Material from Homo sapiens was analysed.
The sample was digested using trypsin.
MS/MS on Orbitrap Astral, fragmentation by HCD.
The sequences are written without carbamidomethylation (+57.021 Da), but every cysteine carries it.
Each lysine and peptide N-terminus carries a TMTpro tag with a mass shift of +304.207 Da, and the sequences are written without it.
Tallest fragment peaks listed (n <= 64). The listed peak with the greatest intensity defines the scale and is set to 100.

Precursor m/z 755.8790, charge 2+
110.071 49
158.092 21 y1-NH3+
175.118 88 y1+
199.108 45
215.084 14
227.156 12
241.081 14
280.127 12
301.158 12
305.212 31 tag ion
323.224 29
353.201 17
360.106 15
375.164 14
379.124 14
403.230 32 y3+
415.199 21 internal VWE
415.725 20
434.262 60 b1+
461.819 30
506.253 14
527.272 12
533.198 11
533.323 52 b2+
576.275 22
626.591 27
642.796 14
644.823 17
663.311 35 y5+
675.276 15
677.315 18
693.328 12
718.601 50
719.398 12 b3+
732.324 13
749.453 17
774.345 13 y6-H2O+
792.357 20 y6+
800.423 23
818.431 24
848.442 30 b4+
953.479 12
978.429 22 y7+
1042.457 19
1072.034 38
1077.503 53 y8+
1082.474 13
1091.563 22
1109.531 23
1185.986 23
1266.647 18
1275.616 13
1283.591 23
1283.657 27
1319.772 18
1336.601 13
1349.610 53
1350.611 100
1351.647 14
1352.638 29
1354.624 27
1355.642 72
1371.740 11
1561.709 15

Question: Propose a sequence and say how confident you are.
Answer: EVWEMELDR
Certainty: high, 99%
Alternative assignments: none in contention

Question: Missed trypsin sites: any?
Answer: Missed cleavages: none.

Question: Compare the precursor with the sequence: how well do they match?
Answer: Referenced to the computed m/z of 755.8802, the error is -1.6 ppm.